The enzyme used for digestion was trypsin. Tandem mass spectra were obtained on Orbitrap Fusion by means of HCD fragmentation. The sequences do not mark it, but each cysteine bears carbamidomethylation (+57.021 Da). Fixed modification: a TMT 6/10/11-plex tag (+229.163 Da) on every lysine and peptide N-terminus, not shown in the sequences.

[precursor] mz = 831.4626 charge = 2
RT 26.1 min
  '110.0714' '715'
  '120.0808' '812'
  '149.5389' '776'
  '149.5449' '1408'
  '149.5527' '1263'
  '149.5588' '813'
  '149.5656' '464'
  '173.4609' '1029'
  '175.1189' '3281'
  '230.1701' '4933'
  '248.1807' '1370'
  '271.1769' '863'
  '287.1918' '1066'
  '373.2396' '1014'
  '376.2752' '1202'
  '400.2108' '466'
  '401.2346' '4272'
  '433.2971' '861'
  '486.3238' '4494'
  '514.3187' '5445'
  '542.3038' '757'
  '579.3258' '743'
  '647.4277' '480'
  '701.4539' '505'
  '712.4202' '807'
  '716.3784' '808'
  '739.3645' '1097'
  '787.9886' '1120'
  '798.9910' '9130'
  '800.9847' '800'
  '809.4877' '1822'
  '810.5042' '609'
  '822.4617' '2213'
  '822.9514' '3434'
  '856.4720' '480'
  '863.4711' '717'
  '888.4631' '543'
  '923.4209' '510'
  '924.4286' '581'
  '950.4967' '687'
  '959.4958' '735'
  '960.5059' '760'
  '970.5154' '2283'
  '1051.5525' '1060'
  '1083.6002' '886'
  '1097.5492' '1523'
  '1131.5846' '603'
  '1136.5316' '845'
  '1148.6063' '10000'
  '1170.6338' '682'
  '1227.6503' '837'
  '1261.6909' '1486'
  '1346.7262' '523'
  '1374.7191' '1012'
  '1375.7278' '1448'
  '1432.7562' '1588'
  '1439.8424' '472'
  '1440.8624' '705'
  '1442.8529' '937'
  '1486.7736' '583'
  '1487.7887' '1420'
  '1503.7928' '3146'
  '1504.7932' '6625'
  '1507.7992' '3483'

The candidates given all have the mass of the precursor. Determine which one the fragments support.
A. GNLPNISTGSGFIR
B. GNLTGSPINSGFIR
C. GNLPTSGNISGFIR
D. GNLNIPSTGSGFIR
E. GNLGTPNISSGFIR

GNLPTSGNISGFIR, listed as C.

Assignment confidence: 99%
Fragment ions: 1148.6063 is y11 | 514.3187 is b3 | 230.1701 is cleaved tag | 486.3238 is a3 | 401.2346 is b2 | 822.9514 is prec-NH3++ | 175.1189 is y1 | 970.5154 is b8 | 822.4617 is prec-H2O++ | 1261.6909 is y12 | 1375.7278 is y13 | 287.1918 is b1 | 1051.5525 is y10 | 373.2396 is a2 | 1374.7191 is b12 | 1083.6002 is b9 | 271.1769 is y2-NH3 | 1227.6503 is b11 | 120.0808 is immonium F | 712.4202 is b5 | 579.3258 is y5 | 863.4711 is y8 | 950.4967 is y9 | 1170.6338 is b10 | 1131.5846 is y11-NH3 | 1346.7262 is a12 | 856.4720 is b7